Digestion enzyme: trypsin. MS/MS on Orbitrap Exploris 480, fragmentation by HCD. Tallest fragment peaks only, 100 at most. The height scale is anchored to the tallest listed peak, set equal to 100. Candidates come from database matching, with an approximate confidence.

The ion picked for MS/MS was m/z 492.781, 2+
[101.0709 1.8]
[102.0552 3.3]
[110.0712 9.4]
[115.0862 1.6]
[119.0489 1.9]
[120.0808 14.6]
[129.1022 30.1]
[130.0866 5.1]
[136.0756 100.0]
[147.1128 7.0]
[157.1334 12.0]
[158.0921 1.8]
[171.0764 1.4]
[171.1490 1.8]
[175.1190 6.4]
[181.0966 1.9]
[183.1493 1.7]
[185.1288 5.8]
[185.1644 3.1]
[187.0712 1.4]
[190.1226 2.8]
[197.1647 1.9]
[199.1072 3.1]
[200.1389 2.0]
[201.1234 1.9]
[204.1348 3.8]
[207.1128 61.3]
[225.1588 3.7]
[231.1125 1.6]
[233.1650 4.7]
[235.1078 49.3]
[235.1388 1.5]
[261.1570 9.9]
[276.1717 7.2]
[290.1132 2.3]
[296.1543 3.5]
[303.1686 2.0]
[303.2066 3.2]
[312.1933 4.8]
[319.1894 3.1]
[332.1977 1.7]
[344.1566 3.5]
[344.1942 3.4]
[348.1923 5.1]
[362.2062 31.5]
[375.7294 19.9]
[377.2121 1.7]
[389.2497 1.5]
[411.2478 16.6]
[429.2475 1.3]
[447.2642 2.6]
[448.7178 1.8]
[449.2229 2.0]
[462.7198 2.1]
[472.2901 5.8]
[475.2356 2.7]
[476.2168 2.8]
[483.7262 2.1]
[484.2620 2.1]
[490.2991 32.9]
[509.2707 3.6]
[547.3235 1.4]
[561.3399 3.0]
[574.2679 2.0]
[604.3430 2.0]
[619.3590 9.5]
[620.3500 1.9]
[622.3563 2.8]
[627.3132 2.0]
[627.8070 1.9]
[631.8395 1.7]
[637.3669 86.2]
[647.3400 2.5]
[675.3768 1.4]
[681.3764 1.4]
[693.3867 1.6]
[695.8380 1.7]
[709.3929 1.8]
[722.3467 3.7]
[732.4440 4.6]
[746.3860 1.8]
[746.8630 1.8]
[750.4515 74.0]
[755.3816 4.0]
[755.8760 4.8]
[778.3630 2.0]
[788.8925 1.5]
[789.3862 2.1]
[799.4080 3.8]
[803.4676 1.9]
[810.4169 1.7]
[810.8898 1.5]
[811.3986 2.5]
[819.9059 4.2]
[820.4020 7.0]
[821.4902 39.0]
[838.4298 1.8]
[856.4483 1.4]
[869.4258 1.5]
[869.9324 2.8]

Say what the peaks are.
y1 (147.1128); y2 (204.1348); y3 (261.1570); y4 (362.2062); y5 (490.2991); y6 (637.3669); y6++ (319.1894); y7 (750.4515); y7++ (375.7294); y8 (821.4902); y8++ (411.2478); b2 (235.1078); b3 (348.1923); y1-H2O (129.1022); y1-NH3 (130.0866); y4-H2O (344.1942); y5-H2O (472.2901); y6-H2O (619.3590); y7-H2O (732.4440); a2 (207.1128); parent-NH3++ (484.2620); int(AI-CO) (157.1334); int(AI) (185.1288); int(FK) (276.1717); int(AIF) (332.1977); imm F (120.0808); imm Y (136.0756)

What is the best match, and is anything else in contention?
YAIFKTGGK
Confidence: near certain, 99%
Also possible: n/a

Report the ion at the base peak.
The peak at m/z 136.0756 is assigned to imm Y, which represents the immonium ion of tyrosine.

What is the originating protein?
Large ribosomal subunit protein bL21 (rplU, B2UNV2), residues 3 to 11.

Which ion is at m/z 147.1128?
mz=147.1128; ion=y1; description=the last residue (K), charge 1+